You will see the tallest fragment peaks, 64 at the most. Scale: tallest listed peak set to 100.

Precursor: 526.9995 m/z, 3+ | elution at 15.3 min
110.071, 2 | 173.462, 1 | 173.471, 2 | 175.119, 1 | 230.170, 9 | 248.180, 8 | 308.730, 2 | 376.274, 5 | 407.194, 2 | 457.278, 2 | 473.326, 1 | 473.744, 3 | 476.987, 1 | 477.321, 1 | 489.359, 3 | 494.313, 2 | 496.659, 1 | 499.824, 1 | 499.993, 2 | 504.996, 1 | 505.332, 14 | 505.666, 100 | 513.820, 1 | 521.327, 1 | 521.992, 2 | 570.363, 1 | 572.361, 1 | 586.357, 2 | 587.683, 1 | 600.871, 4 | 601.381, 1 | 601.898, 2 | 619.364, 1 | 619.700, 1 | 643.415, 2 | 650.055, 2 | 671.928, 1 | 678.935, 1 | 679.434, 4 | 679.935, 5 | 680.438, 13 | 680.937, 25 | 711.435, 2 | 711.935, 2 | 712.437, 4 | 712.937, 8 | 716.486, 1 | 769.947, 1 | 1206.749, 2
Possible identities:
1. [TMT6plex]-M[Oxidation]K[TMT6plex]ENLLK[TMT6plex] - very likely
Modified residues: a TMT 6/10/11-plex tag on the N-terminus, oxidation on M1, a TMT 6/10/11-plex tag on K2 and a TMT 6/10/11-plex tag on K7; Molecular formula: C62[13C]12H130N13[15N]3O18S; Error: -1.1 ppm; Explained intensity: 47%; Cleavages seen: 4 of 6; Neutral mass: 1577.977 Da; Stretches of unproven order: K2-E3, N4-L5
Ions assigned:
376.274,y1
489.359,y2
716.486,y4
601.898,y6++
505.666,precursor-CH4SO+++
521.327,precursor-NH3+++
230.170,cleaved tag

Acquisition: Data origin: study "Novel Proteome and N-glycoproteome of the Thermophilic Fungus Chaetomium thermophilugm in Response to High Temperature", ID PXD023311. The origin of the sample is Thermochaetoides thermophila. The sample: strain: CGMCC 3.17990; material: mycelium; medium: CCM medium; time: 3 days growth; temperature: 30, 50 and 55 °C mixed in one TMT set; fraction: 16. Protease for the digest: trypsin. Spectra from Q Exactive Plus, fragmentation method HCD.